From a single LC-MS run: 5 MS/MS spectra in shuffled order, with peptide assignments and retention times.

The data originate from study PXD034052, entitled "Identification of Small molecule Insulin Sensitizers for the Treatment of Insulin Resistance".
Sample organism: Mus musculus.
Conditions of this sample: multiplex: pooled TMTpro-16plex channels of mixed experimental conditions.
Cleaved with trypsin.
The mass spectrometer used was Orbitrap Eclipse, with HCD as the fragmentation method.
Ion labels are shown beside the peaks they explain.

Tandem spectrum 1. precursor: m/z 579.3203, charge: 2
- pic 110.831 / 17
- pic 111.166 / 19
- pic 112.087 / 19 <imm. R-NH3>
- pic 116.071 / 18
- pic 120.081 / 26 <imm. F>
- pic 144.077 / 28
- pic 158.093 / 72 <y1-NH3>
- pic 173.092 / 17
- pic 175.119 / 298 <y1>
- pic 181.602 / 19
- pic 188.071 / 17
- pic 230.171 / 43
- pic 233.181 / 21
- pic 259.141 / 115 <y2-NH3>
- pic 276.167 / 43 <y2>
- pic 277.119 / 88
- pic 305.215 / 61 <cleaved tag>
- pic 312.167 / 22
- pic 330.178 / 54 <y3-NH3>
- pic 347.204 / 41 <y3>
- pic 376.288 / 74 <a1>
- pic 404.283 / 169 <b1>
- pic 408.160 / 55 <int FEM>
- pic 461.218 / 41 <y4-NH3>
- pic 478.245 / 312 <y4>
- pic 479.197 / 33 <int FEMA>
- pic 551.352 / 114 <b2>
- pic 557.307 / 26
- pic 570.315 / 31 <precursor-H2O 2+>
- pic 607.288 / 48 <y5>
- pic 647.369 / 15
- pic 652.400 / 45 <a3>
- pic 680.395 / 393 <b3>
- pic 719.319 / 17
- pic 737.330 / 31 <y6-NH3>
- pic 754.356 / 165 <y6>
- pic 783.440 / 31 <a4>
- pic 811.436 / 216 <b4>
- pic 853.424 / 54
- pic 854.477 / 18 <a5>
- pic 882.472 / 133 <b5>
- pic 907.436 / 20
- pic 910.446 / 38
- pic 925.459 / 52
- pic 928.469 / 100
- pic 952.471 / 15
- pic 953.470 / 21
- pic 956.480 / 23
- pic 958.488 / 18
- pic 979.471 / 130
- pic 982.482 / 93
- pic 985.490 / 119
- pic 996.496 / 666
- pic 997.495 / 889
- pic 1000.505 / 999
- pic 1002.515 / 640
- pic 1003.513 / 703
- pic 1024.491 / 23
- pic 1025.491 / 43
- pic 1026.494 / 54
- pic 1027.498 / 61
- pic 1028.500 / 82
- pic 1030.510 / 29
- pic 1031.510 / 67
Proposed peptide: [TMTpro]-VFEMATR
Est. probability: 99%
Recorded at 19.7 min

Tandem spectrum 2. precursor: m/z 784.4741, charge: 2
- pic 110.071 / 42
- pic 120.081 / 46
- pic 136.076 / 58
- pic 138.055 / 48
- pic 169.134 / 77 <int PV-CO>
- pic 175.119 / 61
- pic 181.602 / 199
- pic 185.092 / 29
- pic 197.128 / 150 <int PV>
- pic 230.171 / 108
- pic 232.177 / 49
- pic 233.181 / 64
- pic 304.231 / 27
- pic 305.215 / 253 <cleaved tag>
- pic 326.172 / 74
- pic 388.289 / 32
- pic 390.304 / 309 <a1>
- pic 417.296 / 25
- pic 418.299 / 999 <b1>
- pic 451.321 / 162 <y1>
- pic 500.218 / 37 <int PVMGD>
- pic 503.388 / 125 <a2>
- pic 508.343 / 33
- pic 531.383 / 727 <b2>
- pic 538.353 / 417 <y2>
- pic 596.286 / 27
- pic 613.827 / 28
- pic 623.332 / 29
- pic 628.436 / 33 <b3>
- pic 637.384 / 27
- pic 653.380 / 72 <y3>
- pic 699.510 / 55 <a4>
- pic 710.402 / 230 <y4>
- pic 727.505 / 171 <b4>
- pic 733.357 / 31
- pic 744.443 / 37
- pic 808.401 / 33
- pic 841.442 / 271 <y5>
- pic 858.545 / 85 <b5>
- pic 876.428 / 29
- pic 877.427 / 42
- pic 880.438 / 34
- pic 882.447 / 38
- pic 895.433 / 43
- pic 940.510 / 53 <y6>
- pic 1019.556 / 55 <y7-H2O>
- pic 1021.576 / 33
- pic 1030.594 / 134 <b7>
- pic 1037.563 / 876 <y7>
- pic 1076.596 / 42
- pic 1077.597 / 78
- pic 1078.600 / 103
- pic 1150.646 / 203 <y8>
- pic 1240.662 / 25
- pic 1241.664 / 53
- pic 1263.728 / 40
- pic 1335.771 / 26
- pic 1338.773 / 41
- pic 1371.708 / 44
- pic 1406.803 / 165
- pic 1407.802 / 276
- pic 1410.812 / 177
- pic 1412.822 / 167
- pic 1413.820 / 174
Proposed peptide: [TMTpro]-LLPVMGDSK[TMTpro]
Est. probability: 99%
Recorded at 44.5 min

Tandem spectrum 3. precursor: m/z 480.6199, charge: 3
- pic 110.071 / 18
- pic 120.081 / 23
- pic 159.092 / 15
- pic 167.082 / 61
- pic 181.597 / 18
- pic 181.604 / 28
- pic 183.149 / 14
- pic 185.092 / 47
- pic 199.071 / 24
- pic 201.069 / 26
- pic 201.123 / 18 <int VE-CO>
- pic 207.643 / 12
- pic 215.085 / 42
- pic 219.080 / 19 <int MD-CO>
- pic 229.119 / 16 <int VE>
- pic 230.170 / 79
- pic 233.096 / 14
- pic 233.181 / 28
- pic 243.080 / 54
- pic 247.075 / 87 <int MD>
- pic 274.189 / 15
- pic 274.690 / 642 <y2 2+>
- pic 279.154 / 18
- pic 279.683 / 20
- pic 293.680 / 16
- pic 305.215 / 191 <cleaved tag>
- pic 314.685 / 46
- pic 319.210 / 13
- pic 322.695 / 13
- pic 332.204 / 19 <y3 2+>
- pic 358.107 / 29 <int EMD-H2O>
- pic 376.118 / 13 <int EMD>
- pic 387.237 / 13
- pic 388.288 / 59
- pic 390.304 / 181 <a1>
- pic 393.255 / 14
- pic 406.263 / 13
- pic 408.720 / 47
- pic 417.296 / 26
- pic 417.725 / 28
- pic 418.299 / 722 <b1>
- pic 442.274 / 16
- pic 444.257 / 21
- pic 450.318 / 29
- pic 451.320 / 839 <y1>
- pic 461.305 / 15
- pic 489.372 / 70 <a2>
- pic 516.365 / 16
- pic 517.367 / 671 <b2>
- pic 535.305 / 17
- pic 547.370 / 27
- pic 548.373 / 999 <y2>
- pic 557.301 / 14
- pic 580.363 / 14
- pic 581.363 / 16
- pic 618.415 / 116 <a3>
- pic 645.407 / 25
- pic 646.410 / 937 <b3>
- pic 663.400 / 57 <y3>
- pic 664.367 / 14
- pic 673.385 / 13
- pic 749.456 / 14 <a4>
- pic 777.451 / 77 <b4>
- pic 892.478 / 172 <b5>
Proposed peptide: [TMTpro]-LVEMDPK[TMTpro]
Est. probability: 98%
Recorded at 26.2 min

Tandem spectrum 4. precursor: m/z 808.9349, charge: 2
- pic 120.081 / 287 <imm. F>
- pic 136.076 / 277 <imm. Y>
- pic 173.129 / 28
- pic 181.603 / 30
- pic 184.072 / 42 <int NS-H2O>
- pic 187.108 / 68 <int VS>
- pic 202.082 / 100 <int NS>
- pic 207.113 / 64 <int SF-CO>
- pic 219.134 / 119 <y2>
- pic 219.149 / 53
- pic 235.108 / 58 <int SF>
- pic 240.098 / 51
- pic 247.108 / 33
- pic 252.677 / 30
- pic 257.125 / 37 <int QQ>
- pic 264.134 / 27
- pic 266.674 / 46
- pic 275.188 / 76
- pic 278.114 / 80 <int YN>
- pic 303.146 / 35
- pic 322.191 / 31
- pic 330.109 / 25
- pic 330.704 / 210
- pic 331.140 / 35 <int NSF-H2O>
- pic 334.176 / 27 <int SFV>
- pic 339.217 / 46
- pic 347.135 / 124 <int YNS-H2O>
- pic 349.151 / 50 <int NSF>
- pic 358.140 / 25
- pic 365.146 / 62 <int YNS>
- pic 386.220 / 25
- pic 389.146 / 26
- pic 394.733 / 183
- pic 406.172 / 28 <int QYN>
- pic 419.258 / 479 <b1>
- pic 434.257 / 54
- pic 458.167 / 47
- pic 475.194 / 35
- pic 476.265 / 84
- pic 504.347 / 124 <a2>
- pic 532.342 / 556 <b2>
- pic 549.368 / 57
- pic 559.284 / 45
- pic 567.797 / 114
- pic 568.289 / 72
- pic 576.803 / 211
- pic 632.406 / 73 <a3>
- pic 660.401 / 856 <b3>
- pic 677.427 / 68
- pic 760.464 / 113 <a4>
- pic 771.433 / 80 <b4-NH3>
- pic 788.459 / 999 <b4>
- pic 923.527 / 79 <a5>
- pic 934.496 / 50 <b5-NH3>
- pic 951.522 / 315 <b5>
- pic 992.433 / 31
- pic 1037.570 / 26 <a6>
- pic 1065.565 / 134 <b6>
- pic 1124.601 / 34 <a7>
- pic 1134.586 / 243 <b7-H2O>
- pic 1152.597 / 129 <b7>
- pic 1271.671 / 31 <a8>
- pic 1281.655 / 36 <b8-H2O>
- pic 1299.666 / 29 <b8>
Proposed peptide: [TMTpro]-NIQQYNSFVSL
Est. probability: 99%
Recorded at 51.2 min

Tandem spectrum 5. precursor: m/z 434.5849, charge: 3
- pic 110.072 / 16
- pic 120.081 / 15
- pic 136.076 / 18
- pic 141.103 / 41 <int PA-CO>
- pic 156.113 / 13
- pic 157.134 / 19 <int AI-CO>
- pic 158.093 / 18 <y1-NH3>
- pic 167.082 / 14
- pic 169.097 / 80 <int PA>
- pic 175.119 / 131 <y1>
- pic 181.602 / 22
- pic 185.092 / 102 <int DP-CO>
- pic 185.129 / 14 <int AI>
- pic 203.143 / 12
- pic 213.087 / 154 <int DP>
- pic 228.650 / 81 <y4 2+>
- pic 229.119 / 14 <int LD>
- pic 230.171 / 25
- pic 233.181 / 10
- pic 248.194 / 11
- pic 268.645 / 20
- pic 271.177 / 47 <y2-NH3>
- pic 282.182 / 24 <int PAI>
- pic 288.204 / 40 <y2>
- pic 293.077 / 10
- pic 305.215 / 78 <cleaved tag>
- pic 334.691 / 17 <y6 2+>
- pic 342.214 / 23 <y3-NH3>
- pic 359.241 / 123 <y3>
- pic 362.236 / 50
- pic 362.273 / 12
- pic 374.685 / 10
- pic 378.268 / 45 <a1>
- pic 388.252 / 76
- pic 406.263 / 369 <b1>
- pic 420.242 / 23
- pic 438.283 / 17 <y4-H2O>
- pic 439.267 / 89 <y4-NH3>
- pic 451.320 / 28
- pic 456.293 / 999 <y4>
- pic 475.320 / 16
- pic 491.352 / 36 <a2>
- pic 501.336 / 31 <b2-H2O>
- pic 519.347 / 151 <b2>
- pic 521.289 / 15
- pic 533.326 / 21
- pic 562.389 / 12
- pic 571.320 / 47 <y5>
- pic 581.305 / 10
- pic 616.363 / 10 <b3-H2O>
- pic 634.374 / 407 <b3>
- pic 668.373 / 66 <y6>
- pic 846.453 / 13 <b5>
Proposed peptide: [TMTpro]-TLDPDPAIR
Est. probability: 99%
Recorded at 13.9 min